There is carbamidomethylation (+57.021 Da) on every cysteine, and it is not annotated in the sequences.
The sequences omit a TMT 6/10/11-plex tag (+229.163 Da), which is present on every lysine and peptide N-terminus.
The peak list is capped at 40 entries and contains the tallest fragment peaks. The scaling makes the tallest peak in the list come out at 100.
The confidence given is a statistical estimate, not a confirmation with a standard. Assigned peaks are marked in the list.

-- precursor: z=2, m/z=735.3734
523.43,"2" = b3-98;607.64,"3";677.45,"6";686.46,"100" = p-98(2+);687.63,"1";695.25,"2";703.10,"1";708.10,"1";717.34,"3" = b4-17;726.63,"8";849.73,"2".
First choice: S(ph)HSLEGSSK
How sure: tentative, 40%
Other contenders: SHS(ph)LEGSSK - tentative, 40%
The doubt is over which residue is modified.

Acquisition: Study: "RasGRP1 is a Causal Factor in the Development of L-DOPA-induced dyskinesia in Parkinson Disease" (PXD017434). Material from Mus musculus was analysed. Sample details: material: striatum; treatment: L-DOPA; extract: phosphopeptide enrichment (Fe-NTA). The digesting enzyme was trypsin. Acquisition details: instrument Orbitrap Fusion, fragmentation CID. Fragment masses are of low resolution, good to about 0.5 m/z.